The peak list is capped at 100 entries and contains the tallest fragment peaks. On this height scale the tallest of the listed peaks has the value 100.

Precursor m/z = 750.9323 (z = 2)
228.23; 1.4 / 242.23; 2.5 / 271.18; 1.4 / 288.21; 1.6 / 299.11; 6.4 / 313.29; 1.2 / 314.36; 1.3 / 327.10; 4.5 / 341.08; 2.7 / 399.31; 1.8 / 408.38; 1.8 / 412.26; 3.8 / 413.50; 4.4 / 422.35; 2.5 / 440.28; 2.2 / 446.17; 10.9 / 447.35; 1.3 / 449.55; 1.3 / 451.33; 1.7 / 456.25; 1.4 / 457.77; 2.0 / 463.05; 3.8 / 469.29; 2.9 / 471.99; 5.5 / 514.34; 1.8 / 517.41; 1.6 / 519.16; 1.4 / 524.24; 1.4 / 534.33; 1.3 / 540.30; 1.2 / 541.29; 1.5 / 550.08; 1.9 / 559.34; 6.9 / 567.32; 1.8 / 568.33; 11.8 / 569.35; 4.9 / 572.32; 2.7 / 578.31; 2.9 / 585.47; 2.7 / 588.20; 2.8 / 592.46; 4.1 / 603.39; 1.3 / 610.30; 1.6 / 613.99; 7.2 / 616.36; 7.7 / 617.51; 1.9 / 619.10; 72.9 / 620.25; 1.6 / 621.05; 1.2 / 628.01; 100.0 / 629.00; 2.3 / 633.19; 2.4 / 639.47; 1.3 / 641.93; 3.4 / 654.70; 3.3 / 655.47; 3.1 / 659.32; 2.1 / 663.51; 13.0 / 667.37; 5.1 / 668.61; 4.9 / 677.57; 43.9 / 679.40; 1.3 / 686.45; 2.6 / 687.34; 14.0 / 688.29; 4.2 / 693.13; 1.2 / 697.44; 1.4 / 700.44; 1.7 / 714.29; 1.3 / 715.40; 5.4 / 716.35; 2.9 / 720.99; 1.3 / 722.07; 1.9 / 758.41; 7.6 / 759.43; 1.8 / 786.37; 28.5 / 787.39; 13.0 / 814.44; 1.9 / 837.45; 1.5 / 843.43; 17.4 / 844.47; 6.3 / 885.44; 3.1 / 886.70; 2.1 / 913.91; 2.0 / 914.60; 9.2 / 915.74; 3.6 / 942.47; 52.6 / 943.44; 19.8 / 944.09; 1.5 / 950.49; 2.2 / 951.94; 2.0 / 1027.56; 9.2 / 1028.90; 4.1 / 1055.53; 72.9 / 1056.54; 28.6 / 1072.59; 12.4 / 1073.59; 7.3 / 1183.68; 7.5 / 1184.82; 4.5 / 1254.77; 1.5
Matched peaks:
- y4, 446.17
- y5 +I, 559.34
- y7 +GV, 715.40
- y9 +AV, 885.44
- b5, 616.36
- b6 +A, 687.34
- b7 +V, 786.37
- b8 +G, 843.43
- b9 +V, 942.47
- b10 +I, 1055.53
- b11 +K, 1183.68
- b12++ +A, 628.01
- b13++ +V, 677.57
- a6, 659.32
- a7, 758.41
- a9, 914.60
- a10, 1027.56
- y4 isotope, 447.35
- b5 isotope, 617.51
- b6 isotope, 688.29
- y7 isotope, 716.35
- b7 isotope, 787.39
- b8 isotope, 844.47
- b9 isotope, 943.44
- b10 isotope, 1056.54
- b11 isotope, 1184.82
Top candidate: MRQTVAVGVIKAVE, 99%
PTMs: none; Chemical formula: C65H117N19O19S; Error: +0.4 ppm; Explained intensity: 63%; Cleavages seen: 9 of 13; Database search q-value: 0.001; Observed mass: 1499.850 Da; Order not fixed by the main ion series: M1-V5

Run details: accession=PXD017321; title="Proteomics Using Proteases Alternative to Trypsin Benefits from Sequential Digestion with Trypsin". Sample organism: Schizosaccharomyces pombe OY26. The sample: strain: oy26; material: whole cell lysate; extract: in-gel digest with GluC. Protein digestion was performed with Glu-C. Fragmentation by CID; spectra measured on LTQ Orbitrap Elite. Expect fragment mass errors of up to 0.5 m/z.